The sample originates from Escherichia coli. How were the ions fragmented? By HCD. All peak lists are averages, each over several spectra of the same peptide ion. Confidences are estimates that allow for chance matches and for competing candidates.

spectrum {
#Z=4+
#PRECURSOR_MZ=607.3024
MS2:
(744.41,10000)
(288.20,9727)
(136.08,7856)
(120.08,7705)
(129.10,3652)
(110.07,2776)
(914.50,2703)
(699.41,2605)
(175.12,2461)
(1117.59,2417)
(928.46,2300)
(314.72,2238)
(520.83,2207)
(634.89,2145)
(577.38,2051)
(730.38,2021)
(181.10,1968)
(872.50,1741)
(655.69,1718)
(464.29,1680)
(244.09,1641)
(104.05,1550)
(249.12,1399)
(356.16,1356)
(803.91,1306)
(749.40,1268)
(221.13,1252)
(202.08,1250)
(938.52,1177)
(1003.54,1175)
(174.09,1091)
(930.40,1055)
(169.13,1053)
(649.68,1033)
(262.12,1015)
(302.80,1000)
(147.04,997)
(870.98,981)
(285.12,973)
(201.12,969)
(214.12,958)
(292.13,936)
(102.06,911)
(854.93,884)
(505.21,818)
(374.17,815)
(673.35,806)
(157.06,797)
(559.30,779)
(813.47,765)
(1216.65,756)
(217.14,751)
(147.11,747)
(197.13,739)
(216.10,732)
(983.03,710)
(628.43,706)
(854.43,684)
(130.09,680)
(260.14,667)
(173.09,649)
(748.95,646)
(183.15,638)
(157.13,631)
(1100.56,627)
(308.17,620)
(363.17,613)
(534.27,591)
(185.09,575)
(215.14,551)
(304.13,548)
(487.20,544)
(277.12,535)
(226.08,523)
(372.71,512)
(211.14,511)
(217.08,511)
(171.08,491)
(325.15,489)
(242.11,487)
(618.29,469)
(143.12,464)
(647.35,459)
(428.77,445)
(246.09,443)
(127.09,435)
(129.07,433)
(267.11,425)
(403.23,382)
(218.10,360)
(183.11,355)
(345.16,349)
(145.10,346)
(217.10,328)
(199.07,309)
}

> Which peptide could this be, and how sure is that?
NSTAMLTTFNEVNMKPIMDLR [very strong, 99%]

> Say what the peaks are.
102.06 = imm(E); 104.05 = imm(M); 120.08 = imm(F); 145.10 = internal-TA-CO; 173.09 = internal-TA; 174.09 = a2; 175.12 = y1; 183.15 = internal-PI-CO; 197.13 = internal-LT-H2O; 202.08 = b2; 211.14 = internal-PI; 214.12 = internal-VN; 215.14 = internal-LT; 216.10 = internal-NE-CO; 218.10 = internal-NM-CO; 221.13 = internal-TF-CO; 226.08 = internal-NE-H2O; 244.09 = internal-NE; 246.09 = internal-NM; 249.12 = internal-TF; 260.14 = internal-MK; 262.12 = internal-FN; 285.12 = b3-H2O; 288.20 = y2; 304.13 = internal-TAM; 345.16 = internal-VNM; 356.16 = b4-H2O; 363.17 = internal-TFN; 372.71 = y6 2+; 374.17 = b4; 403.23 = y3; 487.20 = b5-H2O; 505.21 = b5; 534.27 = y4; 559.30 = y9 2+; 618.29 = b6; 647.35 = y5; 673.35 = y11 2+; 730.38 = y12 2+; 744.41 = y6; 803.91 = y13 2+; 854.43 = y14 2+; 854.93 = y14 2+ iso1; 872.50 = y7; 1003.54 = y8; 1100.56 = y9-NH3; 1117.59 = y9; 1216.65 = y10

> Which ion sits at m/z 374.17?
The peak at m/z 374.17 is assigned to b4, which represents the first 4 residues (NSTA), charge 1+.